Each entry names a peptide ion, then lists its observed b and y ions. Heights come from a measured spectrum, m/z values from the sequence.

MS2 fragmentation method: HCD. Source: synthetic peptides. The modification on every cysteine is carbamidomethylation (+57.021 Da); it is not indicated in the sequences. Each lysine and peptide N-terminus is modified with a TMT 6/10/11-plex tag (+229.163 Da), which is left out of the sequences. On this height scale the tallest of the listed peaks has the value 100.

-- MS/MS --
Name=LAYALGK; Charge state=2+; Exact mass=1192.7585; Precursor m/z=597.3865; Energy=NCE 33
mass      RA [%]    assignment
343.254   96        b1
376.276   23        y1
414.291   90        b2
433.297   77        y2
546.381   55        y3
577.355   61        b3
617.418   78        y4
648.392   66        b4
761.476   45        b5
780.482   75        y5
818.497   14        b6
851.519   100       y6

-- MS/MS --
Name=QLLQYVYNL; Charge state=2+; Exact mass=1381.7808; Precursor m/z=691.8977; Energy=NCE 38
mass      RA [%]    assignment
132.102   3         y1
246.145   13        y2
358.229   19        b1
409.208   2         y3
471.313   35        b2
584.397   46        b3
712.456   100       b4
875.519   58        b5
974.587   20        b6
1137.651  2         b7

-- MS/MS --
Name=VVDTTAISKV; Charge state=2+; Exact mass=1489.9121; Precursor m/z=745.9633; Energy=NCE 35
mass      RA [%]    assignment
329.239   100       b1
428.307   41        b2
475.344   14        y2
543.334   61        b3
562.376   33        y3
644.382   9         b4
675.460   13        y4
687.424   15        b9²⁺
816.466   17        b6
847.545   8         y6
929.551   13        b7
948.593   19        y7
1016.583  4         b8
1063.620  13        y8
1162.688  17        y9

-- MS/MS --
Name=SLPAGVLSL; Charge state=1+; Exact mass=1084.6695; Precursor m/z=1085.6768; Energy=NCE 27
mass      RA [%]    assignment
317.202   18        b1
430.286   100       b2
527.339   6         b3
598.376   33        b4
655.398   22        b5
656.398   71        y7
754.466   89        b6
769.482   20        y8
867.550   82        b7
954.582   45        b8

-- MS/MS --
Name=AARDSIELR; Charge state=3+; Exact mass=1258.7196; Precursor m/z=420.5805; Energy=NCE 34
mass      RA [%]    assignment
175.119   51        y1
264.676   13        b3²⁺
265.668   2         y4²⁺
288.203   43        y2
301.207   8         b1
322.190   38        b4²⁺
365.706   12        b5²⁺
372.244   11        b2
417.246   50        y3
422.248   20        b6²⁺
444.749   1         y7²⁺
480.267   6         y8²⁺
486.769   100       b7²⁺
530.330   17        y4
543.311   21        b8²⁺
617.362   18        y5
732.389   8         y6
972.531   2         b7

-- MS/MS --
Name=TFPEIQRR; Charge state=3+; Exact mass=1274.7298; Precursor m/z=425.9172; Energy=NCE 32
mass      RA [%]    assignment
166.114   1         y2²⁺
175.119   71        y1
230.143   2         y3²⁺
286.685   53        y4²⁺
331.218   27        b1
351.206   1         y5²⁺
399.733   20        y6²⁺
459.279   9         y3
473.266   16        y7²⁺
478.286   100       b2
572.363   6         y4
575.339   5         b3
701.405   3         y5
704.382   49        b4
798.458   6         y6
817.466   5         b5
945.524   4         y7

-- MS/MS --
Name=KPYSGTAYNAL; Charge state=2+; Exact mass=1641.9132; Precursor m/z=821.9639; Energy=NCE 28
mass      RA [%]    assignment
132.102   1         y1
203.139   3         y2
317.182   4         y3
480.245   2         y4
496.302   1         b5²⁺
546.826   13        b6²⁺
582.345   42        b7²⁺
587.428   25        b1
663.877   50        b8²⁺
720.898   100       b9²⁺
756.417   79        b10²⁺
847.544   3         b3
934.576   1         b4
991.598   1         b5
1056.500  4         y10
1092.645  3         b6
1163.682  6         b7
1326.746  4         b8